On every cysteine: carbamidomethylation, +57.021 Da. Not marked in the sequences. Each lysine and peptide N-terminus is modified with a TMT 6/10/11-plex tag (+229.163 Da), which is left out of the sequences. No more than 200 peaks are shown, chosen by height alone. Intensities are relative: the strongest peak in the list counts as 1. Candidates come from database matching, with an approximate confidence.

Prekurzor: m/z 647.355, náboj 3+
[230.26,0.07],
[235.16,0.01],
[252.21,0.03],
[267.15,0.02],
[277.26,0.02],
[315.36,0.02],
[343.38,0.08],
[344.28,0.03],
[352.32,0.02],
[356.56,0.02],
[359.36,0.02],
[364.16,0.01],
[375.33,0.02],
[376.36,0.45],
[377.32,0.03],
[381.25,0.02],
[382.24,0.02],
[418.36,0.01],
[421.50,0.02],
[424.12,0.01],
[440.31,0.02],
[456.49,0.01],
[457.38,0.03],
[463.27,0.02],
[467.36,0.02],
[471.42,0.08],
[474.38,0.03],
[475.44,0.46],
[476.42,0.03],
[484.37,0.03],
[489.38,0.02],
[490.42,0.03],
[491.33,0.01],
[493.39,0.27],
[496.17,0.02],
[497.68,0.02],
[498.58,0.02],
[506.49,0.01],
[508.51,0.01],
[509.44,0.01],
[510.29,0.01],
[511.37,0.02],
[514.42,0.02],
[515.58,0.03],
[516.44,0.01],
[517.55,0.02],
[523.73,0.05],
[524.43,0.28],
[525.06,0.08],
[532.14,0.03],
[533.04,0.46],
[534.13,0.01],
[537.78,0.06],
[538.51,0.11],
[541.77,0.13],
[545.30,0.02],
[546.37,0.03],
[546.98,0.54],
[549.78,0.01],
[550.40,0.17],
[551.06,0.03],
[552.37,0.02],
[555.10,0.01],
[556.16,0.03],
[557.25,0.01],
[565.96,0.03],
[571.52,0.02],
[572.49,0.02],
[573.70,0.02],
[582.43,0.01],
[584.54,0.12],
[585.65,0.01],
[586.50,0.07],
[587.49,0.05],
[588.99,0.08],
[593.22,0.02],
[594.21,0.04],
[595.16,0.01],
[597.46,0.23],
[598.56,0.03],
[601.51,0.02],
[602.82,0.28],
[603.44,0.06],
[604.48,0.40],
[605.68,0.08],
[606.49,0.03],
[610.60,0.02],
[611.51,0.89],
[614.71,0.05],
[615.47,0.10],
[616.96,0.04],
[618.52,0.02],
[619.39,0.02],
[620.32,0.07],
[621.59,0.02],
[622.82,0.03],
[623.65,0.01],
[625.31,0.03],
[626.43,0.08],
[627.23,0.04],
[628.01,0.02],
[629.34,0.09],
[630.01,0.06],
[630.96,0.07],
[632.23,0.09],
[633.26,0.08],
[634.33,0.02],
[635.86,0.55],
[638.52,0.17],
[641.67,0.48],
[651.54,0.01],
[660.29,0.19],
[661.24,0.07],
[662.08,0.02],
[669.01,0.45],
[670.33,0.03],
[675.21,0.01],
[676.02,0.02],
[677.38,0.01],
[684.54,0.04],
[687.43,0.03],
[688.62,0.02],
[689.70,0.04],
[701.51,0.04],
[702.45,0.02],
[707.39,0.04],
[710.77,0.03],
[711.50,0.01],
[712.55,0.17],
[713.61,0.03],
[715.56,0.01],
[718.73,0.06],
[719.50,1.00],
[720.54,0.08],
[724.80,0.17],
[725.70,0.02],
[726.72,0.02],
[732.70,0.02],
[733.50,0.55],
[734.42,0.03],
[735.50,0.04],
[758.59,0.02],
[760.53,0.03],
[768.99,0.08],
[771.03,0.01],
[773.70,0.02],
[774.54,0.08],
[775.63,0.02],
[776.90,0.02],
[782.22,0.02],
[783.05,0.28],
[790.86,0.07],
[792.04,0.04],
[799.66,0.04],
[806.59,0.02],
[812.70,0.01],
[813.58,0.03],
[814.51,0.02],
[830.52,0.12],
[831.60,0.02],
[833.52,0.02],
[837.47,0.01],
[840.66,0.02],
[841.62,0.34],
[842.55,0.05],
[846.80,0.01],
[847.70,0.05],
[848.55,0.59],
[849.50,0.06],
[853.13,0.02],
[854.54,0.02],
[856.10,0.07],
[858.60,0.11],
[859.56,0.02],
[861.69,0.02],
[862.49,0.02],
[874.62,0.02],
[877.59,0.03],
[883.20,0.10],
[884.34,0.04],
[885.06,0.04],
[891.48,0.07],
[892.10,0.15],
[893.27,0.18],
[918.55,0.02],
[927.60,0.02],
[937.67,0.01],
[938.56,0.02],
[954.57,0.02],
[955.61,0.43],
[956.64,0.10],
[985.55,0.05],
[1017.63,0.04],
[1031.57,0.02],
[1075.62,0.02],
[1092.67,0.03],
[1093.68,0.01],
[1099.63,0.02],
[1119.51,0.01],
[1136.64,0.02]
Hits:
* LQLQENHEDEVK (99%)
Modified residues: only the fixed ones; Matched intensity: 53%; Bonds covered: 11 of 11; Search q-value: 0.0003; Protein match: Centrosomal protein of 290 kDa (CEP290, O15078); Observed mass: 1939.043 Da; Order not shown by the fragments: none
Fragment annotation:
| m/z | ion |
|---|---|
| 719.50 | y4+ |
| 611.51 | b8++ |
| 848.55 | y5+ |
| 733.50 | b10++ |
| 546.98 | b7++ |
| 641.67 | precursor-H2O+++ |
| 475.44 | y2+ |
| 376.36 | y1+ |
| 669.01 | b9++ |
| 955.61 | b6+ |
| 604.48 | y3+ |
| 841.62 | b5+ |
| 783.05 | b11++ |
| 493.39 | y6++ |
| 712.55 | b4+ |
| 550.40 | y7++ |
| 584.54 | b3+ |
| 830.52 | y5-H2O+ |
| 956.64 | b6+ iso1 |
| 720.54 | y4+ iso1 |
| 471.42 | b2+ |
| 343.38 | b1+ |
| 586.50 | y3-H2O+ |
| 849.50 | y5+ iso1 |
| 985.55 | y6+ |
| 842.55 | b5+ iso1 |
| 701.51 | y4-H2O+ |
| 377.32 | y1+ iso1 |
| 476.42 | y2+ iso1 |
| 713.61 | b4+ iso1 |
| 1092.67 | b7+ |
| 831.60 | y5-H2O+ iso1 |
| 315.36 | a1+ |
| 1093.68 | b7+ iso1 |
| 585.65 | b3+ iso1 |

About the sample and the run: Source organism: Homo sapiens. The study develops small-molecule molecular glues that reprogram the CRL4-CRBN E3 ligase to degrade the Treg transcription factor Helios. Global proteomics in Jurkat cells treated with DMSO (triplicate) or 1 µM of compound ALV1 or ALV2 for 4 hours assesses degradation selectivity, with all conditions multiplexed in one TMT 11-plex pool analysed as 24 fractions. Sample details: run type: fraction series; strain: Jurkat; material: cells; health: T-cell acute lymphoblastic leukemia cell line; time: 4 hours; tmt channels: vehicle (DMSO) x3, ALV1 1 µM, ALV2 1 µM; fraction: 13. The peptides come from proteins digested with trypsin. Instrument: Orbitrap Fusion Lumos; fragmentation: CID. Low-resolution MS/MS; allow 0.5 m/z on fragment masses.